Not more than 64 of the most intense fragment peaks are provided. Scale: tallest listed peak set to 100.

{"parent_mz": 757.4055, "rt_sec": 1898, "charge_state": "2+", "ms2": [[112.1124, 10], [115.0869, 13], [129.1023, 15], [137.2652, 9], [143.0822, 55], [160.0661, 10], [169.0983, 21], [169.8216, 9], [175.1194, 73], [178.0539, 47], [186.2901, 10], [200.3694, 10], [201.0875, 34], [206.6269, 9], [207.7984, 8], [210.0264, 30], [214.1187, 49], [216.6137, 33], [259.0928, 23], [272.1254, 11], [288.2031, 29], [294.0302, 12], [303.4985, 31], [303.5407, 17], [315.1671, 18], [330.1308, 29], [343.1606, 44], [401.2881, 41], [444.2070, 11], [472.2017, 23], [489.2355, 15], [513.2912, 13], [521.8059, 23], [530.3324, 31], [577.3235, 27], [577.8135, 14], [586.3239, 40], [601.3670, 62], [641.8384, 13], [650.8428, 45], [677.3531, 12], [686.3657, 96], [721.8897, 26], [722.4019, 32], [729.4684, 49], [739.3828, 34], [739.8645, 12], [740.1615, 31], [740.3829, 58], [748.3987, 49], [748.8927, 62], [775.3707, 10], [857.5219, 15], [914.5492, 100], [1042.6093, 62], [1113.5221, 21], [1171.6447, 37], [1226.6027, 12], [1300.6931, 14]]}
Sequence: AAAEEQGQKAELLR
Match probability: 0.99
Other possibilities: none close
Modified residues: none; Calculated monoisotopic mass: 1512.7896 Da; Precursor mass error: +4.5 ppm; Bond coverage: 13 of 13
Assignments:
914.5492	y8
686.3657	y12^2+
175.1194	y1
1042.6093	y9
601.3670	y5
748.8927	p-NH3^2+
143.0822	b2
214.1187	b3
729.4684	y6
748.3987	p-H2O^2+
650.8428	y11^2+
343.1606	b4
401.2881	y3
586.3239	y10^2+
1171.6447	y10
201.0875	int(AE)
530.3324	y4
330.1308	int(AEE)
288.2031	y2
577.3235	y10-H2O^2+
721.8897	y13^2+
521.8059	y9^2+
472.2017	b5
259.0928	int(EE)
1113.5221	b11
315.1671	a4
857.5219	y7
1300.6931	y11
577.8135	y10-NH3^2+
513.2912	y9-NH3^2+
641.8384	y11-H2O^2+
115.0869	a2
677.3531	y12-H2O^2+
1226.6027	b12
272.1254	int(AAE)
444.2070	a5

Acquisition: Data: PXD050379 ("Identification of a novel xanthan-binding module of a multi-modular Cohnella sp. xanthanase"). The origin of the sample is Cohnella sp. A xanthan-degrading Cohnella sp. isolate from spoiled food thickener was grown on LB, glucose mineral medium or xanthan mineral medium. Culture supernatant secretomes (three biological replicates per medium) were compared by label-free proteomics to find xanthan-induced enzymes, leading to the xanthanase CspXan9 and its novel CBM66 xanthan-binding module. Sample conditions: strain: 56 VKM B-36720; genome: JAZDQE000000000; material: culture supernatant (secretome); extract: in-gel tryptic digest. Proteins were digested with trypsin. Fragmentation: HCD; instrument: Q Exactive HF.